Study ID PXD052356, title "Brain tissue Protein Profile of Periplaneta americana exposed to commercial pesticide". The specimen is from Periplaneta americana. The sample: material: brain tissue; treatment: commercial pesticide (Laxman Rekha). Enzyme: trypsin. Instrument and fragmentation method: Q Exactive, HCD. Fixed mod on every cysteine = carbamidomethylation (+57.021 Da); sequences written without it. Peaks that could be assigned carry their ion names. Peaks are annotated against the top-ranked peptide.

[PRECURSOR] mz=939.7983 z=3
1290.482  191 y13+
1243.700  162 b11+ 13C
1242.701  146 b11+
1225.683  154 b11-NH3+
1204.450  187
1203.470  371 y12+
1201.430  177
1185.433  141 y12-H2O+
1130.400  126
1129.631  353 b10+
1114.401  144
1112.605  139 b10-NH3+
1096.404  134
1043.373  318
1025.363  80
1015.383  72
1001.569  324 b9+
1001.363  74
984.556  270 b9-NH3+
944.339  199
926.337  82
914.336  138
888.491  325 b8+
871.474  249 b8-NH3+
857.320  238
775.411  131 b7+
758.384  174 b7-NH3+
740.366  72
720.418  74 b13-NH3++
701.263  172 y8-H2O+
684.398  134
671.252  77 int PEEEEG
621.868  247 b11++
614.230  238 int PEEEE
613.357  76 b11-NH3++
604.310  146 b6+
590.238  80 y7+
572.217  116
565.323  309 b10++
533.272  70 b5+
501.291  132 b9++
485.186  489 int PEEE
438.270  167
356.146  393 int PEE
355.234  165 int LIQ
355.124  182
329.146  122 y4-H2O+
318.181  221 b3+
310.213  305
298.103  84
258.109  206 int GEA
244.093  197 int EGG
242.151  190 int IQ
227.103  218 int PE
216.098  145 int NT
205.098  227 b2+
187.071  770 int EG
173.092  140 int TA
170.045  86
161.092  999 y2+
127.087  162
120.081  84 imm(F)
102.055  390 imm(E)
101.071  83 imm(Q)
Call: GFINTAK[+43.0058]LIQLLTASPEEEEGGEGEAA
Probability: 0.90
Modifications: carbamylation on K7 | Formula: C121H193N31O46 | Mass error: +0.5 ppm | Bonds covered: 13 of 26 | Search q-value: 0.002 | Neutral mass: 2816.373 Da